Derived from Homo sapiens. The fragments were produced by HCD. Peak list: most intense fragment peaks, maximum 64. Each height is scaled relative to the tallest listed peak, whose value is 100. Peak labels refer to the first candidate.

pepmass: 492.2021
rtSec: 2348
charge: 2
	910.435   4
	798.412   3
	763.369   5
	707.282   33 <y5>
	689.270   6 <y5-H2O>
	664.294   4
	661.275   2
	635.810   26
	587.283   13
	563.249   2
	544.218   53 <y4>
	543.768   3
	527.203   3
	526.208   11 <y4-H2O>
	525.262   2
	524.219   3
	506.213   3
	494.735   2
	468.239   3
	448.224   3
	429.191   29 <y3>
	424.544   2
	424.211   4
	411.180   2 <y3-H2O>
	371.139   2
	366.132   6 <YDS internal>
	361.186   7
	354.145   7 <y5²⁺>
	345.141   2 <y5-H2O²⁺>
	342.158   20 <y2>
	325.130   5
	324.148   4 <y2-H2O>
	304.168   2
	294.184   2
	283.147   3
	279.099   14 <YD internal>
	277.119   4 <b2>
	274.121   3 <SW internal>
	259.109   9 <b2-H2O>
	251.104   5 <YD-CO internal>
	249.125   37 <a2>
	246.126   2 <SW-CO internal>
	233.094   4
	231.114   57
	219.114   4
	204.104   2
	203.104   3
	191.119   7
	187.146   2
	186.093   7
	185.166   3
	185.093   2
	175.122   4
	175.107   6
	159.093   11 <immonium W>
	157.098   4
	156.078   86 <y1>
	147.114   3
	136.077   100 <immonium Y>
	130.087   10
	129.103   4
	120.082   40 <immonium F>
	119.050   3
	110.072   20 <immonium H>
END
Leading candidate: EFYDSWH (very strong)
Modifications: none
Formula: C47H54N10O14
Precursor error: +7.7 ppm
Observed mass: 982.390 Da